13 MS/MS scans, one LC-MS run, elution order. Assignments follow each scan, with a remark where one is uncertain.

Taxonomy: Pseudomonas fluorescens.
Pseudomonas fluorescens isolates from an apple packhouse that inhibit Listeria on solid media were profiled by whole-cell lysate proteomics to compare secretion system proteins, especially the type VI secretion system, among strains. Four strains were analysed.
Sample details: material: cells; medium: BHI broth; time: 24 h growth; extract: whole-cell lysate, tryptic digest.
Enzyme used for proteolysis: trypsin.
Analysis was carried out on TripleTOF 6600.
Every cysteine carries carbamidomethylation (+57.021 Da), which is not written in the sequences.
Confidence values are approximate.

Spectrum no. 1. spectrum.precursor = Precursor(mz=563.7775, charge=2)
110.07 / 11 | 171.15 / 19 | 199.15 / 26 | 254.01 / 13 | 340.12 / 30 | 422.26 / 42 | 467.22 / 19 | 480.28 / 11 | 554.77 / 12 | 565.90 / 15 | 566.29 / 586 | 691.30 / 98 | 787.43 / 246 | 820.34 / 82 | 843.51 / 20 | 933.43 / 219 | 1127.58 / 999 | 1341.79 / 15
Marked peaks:
110.07  immonium H
340.12  b3
554.77  precursor-H2O²⁺
787.43  y7
Candidates:
1) SDHPIDISSR 0.30
2) SDHPIDLSSR 0.30
The I/L forms fit the peaks equally well.

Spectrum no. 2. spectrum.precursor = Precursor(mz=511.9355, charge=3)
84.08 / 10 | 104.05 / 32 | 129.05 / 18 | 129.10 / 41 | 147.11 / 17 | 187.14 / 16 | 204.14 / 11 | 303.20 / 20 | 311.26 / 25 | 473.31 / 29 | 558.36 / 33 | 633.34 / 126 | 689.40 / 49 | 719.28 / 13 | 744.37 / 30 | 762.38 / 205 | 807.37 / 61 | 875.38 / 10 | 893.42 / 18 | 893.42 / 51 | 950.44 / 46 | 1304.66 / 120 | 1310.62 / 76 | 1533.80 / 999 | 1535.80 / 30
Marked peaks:
84.08  immonium K-NH3
104.05  immonium M
129.10  y1-H2O
147.11  y1
204.14  y2
558.36  y6
689.40  y7
1304.66  y12
1533.80  precursor
Candidates:
1) TKDDQEKMGIALGK 0.90
Probably co-isolated: AGMECGIGVK, charge 2, m/z 511.24; its peaks: y3 303.20, y5 473.31, y6 633.34, b7 719.28, y7 762.38, b9 875.38, y8 893.42, y9 950.44

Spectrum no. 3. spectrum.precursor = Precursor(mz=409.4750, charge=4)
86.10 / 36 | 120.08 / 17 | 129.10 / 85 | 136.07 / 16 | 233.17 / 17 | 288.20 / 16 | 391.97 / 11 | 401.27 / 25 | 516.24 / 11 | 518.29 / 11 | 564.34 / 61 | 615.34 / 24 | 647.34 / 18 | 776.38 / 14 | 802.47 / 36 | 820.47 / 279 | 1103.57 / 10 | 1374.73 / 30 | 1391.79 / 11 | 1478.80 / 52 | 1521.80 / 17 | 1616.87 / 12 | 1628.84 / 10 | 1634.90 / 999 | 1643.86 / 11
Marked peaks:
86.10  immonium L/I
120.08  immonium F
233.17  a2
518.29  y4
647.34  y5
776.38  y6
1374.73  y12
1521.80  y13
Candidates:
1) LFGSKPTKEEIETR 0.90

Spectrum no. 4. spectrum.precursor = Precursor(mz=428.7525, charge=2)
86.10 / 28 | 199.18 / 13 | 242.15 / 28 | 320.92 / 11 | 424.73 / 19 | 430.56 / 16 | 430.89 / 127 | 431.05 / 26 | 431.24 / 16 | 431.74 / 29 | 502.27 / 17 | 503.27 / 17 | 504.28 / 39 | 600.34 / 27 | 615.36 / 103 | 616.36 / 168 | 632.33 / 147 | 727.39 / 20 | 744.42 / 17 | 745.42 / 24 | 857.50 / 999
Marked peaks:
86.10  immonium L/I
242.15  b2
502.27  y4
615.36  y5
Candidates:
1) IQLNVNR 0.65

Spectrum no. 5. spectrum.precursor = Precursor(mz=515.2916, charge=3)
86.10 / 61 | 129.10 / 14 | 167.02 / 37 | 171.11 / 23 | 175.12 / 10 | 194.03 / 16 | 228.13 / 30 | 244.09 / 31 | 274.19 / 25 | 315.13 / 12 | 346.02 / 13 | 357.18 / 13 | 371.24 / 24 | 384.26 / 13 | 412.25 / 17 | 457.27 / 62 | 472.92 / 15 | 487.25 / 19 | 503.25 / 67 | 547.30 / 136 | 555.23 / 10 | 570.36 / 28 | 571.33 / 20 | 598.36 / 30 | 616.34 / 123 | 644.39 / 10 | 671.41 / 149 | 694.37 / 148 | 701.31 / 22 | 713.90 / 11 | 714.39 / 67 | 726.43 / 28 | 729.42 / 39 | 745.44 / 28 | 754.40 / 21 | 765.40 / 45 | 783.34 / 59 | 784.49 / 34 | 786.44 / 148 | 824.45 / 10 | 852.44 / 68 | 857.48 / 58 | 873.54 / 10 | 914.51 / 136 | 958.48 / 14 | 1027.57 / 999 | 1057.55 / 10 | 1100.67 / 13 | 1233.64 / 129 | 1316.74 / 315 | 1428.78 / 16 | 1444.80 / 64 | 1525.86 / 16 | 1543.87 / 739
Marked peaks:
86.10  immonium L/I
129.10  y1-H2O
228.13  b2
644.39  y6
713.90  y14-H2O²⁺
714.39  y14-NH3²⁺
745.44  y7
873.54  y8
1100.67  y11
1316.74  y13
1444.80  y14
1543.87  precursor
Candidates:
1) VQTDGGLKTGLDVIK 0.90
Probably co-isolated: SSSAFGMLAR, charge 2, m/z 513.76; its peaks: y1 175.12, y5 547.30, y6 694.37, y7 765.40, y8 852.44

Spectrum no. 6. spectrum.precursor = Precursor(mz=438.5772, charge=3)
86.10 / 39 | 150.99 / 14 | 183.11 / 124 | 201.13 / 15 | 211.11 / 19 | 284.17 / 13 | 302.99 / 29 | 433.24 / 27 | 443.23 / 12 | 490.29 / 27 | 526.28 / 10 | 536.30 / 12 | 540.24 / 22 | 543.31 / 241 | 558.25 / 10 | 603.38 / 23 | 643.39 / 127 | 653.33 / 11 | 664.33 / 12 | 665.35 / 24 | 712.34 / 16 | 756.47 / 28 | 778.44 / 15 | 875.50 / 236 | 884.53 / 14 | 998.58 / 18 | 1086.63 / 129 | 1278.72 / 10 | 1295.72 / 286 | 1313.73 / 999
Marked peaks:
86.10  immonium L/I
201.13  a2
211.11  b2-H2O
284.17  y2
540.24  b5-H2O
543.31  y9²⁺
558.25  b5
643.39  y5
653.33  b6-H2O
756.47  y6
884.53  y7
998.58  y8
1313.73  precursor
Candidates:
1) EVSNQLVFLHK 0.99

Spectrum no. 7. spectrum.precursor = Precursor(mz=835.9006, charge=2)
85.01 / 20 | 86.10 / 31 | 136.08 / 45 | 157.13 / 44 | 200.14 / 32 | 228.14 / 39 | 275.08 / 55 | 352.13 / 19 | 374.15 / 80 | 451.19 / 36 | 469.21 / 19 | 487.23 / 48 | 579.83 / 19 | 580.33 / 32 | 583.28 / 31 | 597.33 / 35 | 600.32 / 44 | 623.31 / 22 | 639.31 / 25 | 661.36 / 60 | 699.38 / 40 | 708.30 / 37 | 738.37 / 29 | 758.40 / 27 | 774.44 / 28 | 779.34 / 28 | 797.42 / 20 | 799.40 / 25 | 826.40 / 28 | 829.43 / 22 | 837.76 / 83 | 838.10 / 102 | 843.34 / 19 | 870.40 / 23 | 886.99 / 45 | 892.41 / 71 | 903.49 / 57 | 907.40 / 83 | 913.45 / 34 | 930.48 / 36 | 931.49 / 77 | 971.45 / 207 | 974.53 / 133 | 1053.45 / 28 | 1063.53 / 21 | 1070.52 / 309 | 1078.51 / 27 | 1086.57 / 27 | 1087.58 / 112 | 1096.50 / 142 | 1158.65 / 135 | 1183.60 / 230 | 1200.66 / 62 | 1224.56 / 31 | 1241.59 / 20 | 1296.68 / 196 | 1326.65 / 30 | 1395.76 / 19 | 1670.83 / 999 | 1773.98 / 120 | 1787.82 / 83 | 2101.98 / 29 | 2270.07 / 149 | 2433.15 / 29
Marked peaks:
86.10  immonium L/I
136.08  immonium Y
583.28  b5-H2O
870.40  y7
971.45  y8
1070.52  y9
1183.60  y10
1296.68  y11
1395.76  y12
Candidates:
1) CDVLLVTDSQYVMK 0.90

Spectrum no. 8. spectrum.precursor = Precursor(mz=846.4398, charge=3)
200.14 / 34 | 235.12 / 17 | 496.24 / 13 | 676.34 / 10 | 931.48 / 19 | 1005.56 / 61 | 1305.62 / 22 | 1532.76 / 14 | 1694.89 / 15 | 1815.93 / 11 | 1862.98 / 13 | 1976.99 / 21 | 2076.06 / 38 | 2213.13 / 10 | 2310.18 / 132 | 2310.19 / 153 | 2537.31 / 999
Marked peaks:
200.14  a2
496.24  y4
676.34  b6
931.48  y17²⁺
1005.56  y9
1532.76  b14
1815.93  b17
1976.99  y18
2076.06  y19
2213.13  y20
2310.18  y21
2537.31  precursor
Candidates:
1) NLPHVDVRDVQGSDPVSLIAYDK 0.90

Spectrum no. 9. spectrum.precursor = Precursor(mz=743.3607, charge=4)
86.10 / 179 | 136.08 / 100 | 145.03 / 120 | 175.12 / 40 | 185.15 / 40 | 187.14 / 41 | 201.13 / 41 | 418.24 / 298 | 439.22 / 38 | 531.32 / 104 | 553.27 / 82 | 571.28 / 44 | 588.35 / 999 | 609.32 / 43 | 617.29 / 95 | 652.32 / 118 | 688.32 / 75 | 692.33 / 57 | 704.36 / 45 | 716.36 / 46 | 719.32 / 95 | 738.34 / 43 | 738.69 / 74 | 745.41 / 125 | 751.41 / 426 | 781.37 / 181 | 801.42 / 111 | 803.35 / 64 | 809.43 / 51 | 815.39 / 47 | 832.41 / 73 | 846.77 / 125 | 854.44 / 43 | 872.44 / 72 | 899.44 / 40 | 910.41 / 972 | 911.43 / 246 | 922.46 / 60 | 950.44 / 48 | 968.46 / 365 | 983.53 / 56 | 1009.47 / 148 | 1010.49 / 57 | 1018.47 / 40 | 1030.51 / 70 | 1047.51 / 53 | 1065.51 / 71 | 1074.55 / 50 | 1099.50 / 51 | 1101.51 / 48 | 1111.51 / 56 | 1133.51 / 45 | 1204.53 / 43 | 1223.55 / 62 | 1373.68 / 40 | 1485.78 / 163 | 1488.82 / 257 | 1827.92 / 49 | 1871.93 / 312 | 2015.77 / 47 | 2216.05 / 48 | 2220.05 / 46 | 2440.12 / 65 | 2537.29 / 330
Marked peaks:
86.10  immonium L/I
136.08  immonium Y
175.12  y1
418.24  y4
531.32  y5
588.35  y6
719.32  b6
751.41  y7
815.39  b7-NH3
832.41  b7
872.44  b16²⁺
911.43  y8
950.44  y9-H2O
968.46  y9
1018.47  b9
1030.51  b19²⁺
1099.50  y10
1101.51  b20-H2O²⁺
1871.93  b17
2220.05  b20
2440.12  b22
Candidates:
1) AMKCEVLGENGKP[Oxidation]VTLQMGCYGIGVSR 0.35
2) AMKCEVLGENGKPVTLQM[Oxidation]GCYGIGVSR 0.30
3) AMKCEVLGENGKPITLEMGCYGIGVSR with an M+1 precursor 0.15
4) AM[Oxidation]KCEVLGENGKPVTLQMGCYGIGVSR 0.10
Probably co-isolated: VTDGPFADFNGTVEEVNYEK, charge 3, m/z 744.34; its peaks: b6 617.29, b7 688.32, y6 781.37, b8 803.35, y7 910.41

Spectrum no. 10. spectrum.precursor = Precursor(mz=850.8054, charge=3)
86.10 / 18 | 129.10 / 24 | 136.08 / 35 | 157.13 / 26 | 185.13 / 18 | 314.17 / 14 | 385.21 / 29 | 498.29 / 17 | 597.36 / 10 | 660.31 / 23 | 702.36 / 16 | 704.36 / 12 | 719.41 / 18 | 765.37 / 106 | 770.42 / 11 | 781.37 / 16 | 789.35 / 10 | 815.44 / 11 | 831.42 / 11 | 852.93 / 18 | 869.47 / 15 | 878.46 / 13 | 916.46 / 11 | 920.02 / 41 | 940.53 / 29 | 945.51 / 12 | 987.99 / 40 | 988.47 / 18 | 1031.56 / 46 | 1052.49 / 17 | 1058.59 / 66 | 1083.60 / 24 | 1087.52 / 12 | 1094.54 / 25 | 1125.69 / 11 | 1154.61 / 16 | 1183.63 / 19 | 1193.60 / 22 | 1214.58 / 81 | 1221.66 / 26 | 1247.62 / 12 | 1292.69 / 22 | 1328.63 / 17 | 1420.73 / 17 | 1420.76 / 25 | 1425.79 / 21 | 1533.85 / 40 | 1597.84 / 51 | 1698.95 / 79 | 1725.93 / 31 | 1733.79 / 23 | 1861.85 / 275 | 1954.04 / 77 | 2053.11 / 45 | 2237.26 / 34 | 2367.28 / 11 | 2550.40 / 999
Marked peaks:
86.10  immonium L/I
157.13  a2
314.17  b3
385.21  b4
498.29  b5
597.36  b6
704.36  b14-H2O²⁺
920.02  y17²⁺
1083.60  y20²⁺
1125.69  y10
1183.63  y22²⁺
1221.66  b12-H2O
1292.69  b13-H2O
1425.79  y13
1597.84  y15
1725.93  y16
1954.04  y18
2053.11  y19
2237.26  y21
2550.40  precursor
Candidates:
1) ALEALVDLKGDNADQNVGIAVLRR 0.90

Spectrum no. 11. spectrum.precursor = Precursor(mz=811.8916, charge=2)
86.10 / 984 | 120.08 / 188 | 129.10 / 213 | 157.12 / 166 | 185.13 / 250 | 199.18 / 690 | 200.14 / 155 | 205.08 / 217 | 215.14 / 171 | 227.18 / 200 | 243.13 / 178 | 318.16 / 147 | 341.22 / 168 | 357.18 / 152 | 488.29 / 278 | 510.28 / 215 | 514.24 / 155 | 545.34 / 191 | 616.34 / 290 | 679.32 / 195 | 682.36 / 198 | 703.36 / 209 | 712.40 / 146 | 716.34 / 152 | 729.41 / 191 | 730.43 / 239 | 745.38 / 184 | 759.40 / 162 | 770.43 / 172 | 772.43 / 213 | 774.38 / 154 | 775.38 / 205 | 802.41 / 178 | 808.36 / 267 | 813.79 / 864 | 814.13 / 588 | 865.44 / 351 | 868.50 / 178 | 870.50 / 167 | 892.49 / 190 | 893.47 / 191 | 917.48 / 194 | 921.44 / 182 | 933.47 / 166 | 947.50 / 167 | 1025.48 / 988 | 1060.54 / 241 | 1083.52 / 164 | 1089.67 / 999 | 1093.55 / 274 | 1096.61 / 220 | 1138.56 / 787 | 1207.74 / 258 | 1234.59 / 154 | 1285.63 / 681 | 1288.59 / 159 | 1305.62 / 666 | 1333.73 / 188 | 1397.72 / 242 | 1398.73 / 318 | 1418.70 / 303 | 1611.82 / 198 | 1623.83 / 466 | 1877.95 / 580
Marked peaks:
86.10  immonium L/I
120.08  immonium F
205.08  y2
514.24  b5-H2O
679.32  b6
808.36  b7
921.44  b8
1234.59  b11
1288.59  b12-NH3
1305.62  b12
1418.70  b13
Candidates:
1) GMTEIFELQNAALAD 0.90

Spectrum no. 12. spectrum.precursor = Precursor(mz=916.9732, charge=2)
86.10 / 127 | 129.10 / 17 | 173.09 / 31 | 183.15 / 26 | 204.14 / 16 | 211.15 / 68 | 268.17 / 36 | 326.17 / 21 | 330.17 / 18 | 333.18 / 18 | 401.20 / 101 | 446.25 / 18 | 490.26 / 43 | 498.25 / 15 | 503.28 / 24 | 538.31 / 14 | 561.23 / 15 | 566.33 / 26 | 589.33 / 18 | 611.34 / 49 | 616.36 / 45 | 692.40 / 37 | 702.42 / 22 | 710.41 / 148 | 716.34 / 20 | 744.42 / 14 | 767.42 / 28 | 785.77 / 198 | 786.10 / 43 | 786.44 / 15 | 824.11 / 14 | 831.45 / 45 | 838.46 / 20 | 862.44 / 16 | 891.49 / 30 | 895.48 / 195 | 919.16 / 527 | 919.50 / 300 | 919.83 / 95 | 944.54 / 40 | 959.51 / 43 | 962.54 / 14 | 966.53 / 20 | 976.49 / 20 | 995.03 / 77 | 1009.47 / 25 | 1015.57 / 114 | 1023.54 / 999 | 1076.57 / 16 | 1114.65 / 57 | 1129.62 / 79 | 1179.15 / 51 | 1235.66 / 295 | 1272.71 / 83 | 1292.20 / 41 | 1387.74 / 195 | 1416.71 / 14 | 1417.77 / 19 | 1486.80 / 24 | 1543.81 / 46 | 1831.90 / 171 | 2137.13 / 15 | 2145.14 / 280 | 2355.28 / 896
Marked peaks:
86.10  immonium L/I
490.26  y4
561.23  b6
589.33  y5
702.42  y6
831.45  y7
944.54  y8
1015.57  y9
1114.65  y10
1272.71  y12
1387.74  y13
1486.80  y14
1543.81  b16
Candidates:
1) SMAGVDGTVALELVSLDR 0.90

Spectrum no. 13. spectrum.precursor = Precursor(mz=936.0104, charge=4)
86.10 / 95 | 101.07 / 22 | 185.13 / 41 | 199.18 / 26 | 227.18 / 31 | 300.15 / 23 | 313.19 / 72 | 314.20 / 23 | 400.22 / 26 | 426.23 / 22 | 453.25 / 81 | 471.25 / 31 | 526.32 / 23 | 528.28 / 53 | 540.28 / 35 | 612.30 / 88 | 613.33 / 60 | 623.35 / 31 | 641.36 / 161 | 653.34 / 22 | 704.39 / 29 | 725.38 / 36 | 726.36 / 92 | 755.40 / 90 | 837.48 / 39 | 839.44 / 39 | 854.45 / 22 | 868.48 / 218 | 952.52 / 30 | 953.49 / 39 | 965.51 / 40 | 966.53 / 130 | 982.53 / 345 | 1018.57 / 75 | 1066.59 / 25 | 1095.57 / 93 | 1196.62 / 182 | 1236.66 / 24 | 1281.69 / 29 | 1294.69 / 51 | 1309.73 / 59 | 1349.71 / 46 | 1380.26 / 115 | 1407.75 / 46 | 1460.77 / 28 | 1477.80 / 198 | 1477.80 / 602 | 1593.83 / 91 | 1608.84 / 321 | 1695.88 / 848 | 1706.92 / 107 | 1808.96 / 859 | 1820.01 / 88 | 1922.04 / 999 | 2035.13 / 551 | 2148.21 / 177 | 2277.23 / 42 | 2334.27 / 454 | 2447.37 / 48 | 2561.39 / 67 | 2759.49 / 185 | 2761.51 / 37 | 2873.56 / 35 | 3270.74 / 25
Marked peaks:
86.10  immonium L/I
101.07  immonium Q
185.13  b2
199.18  int(LL-CO)
227.18  int(LL)
313.19  b3
400.22  b4
426.23  int(LNPT)
453.25  b5-H2O
471.25  b5
528.28  b6
612.30  int(PTNLGE)
623.35  b7-H2O
641.36  b7
755.40  b8
837.48  y7
839.44  y15-H2O²⁺
868.48  b9
952.52  y17-H2O²⁺
965.51  b10-NH3
966.53  y8
982.53  b10
1095.57  y9
1196.62  y10
1294.69  b13
1309.73  y11
1380.26  y25²⁺
1407.75  b14
1460.77  y13-NH3
1477.80  y13
1593.83  b16
1608.84  y14
1695.88  y15
1706.92  b17
1808.96  y16
1820.01  b18
1922.04  y17
2035.13  y18
2148.21  y19
2277.23  y20
2334.27  y21
2447.37  y22
2561.39  y23
2759.49  y25
2873.56  y26
3270.74  y30
Candidates:
1) AIQSAGLNLNPTNLGELLLISMPALTEETRKGFTK 0.99